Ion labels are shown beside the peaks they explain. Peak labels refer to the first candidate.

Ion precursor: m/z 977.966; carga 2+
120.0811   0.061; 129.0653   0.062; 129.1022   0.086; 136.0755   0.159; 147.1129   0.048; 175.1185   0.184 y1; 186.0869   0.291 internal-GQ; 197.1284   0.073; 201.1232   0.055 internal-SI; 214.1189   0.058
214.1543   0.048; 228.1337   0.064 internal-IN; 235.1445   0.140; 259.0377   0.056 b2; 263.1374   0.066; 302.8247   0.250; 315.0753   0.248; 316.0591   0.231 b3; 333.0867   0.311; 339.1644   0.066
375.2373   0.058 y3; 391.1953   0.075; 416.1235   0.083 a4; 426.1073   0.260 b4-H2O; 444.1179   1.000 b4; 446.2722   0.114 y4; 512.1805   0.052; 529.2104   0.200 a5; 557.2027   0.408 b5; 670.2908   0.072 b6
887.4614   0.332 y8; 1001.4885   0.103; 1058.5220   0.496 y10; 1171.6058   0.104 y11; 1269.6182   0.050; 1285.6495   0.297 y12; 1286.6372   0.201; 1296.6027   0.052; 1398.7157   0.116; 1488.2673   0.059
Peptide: C(pyrocam)DGQIINIGNPTNEASIR [75%] / none of these [25%]
Measured neutral mass: 1953.917 Da

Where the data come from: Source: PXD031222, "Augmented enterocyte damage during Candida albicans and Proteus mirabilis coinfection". Species listed for the study: Candida albicans and Proteus mirabilis HI4320. The sample: strain: HI4320; medium: KBM cell culture medium; treatment: none (unconditioned medium); time: 5 h. Proteolytic enzyme: trypsin. MS instrument: Q Exactive HF.